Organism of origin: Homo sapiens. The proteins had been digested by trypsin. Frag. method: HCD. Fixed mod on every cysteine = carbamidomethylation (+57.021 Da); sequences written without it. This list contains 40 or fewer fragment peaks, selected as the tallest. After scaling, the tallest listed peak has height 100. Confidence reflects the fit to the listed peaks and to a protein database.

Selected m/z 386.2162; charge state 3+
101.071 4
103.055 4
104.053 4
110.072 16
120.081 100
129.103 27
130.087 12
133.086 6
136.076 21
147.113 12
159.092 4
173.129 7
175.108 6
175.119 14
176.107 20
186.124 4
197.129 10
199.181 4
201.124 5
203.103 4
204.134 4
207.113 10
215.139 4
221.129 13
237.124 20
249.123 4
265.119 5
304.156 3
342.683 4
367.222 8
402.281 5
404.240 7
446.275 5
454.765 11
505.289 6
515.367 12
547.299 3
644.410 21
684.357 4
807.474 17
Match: FTTYEIRVK
Assignment confidence: 99%
Mods: none | Chemical formula: C54H85N13O15 | Theoretical neutral mass: 1155.6288 Da | Precursor mass error: -1.8 ppm | Protein's organism: Homo sapiens
Ions assigned: 147.11 y1, 402.28 y3, 515.37 y4, 644.41 y5, 807.47 y6, 404.24 y6^2, 454.77 y7^2, 505.29 y8^2, 249.12 b2, 129.10 y1-H2O, 130.09 y1-NH3, 221.13 a2, 175.11 TT-CO internal, 203.10 TT internal, 237.12 TY-CO internal, 265.12 TY internal, 120.08 imm. F, 136.08 imm. Y